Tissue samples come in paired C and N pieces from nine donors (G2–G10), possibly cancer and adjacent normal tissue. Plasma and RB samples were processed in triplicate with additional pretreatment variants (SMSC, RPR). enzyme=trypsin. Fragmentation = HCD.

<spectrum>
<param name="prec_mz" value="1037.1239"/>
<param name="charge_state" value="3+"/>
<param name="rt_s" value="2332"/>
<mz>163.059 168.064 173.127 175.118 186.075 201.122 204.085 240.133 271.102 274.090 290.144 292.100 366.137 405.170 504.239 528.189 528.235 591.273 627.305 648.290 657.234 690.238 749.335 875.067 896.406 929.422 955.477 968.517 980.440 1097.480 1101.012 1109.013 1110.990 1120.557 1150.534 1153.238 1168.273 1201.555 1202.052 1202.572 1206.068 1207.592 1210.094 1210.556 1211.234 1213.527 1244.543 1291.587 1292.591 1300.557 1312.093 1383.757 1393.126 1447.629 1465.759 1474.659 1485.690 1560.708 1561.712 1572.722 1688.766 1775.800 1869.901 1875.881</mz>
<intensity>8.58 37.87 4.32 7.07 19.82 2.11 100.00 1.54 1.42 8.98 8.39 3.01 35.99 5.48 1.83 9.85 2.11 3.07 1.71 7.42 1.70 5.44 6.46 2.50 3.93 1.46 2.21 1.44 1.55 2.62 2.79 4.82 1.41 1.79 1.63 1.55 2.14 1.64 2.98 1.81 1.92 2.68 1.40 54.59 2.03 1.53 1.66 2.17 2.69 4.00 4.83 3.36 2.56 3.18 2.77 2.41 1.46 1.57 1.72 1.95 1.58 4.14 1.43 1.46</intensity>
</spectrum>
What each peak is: {"HexNAc-2H2O oxonium": 168.064, "a2": 173.127, "y1": 175.118, "HexNAc-H2O oxonium": 186.075, "b2": 201.122, "HexNAc oxonium": 204.085, "b3-H2O": 240.133, "y2": 290.144, "HexHexNAc oxonium": 366.137, "y3": 405.170, "y4": 504.239, "Hex2HexNAc oxonium": 528.189, "b7-H2O": 528.235, "y5": 591.273, "b8-H2O": 627.305, "y6": 648.290, "y7": 749.335, "Y2+++": 875.067, "y8": 896.406, "b11-H2O": 955.477, "y10": 1097.480, "Y0++": 1109.013, "b12": 1120.557, "b13": 1207.592, "Y1++": 1210.556, "y11": 1244.543, "Y2++": 1312.093, "Y3++": 1393.126, "y13": 1485.690, "y14": 1572.722}
Sequence: SLGSGGSVSQLFSNFTGSVDDR, glycosylated (about 892 Da of glycan, composition uncertain)
Confidence: 0.90
Alternatives: none